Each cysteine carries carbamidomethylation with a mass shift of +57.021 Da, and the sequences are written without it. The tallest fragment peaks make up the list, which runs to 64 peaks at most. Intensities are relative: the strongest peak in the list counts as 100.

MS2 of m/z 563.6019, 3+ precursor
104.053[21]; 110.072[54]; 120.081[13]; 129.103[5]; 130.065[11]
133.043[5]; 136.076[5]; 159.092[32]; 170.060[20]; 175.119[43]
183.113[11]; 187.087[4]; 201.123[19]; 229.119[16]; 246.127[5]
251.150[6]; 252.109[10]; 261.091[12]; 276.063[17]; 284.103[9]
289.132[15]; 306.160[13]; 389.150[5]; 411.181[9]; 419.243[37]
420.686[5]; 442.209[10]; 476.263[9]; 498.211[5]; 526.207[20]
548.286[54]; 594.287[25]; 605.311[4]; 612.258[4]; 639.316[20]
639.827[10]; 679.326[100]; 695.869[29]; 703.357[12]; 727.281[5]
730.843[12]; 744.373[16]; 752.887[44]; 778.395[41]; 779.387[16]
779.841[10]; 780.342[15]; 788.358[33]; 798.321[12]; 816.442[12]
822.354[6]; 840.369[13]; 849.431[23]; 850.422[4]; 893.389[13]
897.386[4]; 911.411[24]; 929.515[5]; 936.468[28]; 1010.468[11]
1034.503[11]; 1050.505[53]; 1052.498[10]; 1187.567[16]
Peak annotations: 175.119: y1 | 306.160: y2 | 419.243: y3 | 548.286: y4 | 679.326: y5 | 778.395: y6 | 849.431: y7 | 936.468: y8 | 1050.505: y9 | 1187.567: y10 | 594.287: y10++ | 730.843: y12++ | 788.358: y13++ | 229.119: b2 | 389.150: b3 | 840.369: b7 | 420.686: b7++ | 911.411: b8 | 1010.468: b9 | 289.132: y2-NH3 | 779.841: y13-NH3++ | 822.354: b7-H2O | 893.389: b8-H2O | 201.123: a2 | 251.150: LH internal | 252.109: HN internal | 261.091: ME internal | 276.063: DC internal | 411.181: CLH internal | 526.207: DCLH internal | 104.053: imm(M) | 110.072: imm(H) | 133.043: imm(C(cam)) | 780.342: y13-NH3++ M+1
Proposed peptide: IDCLHNSAVMELMR, probability 0.99
Modified residues: only the fixed ones; Elemental formula: C69H117N21O22S3; Calculated mass: 1687.7844 Da; Error: -0.3 ppm; Matched intensity: 68%; Cleavages seen: 13 of 13; Neutral mass: 1687.784 Da

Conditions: Digestion enzyme: trypsin. The mass spectrometer used for acquisition was Q Exactive.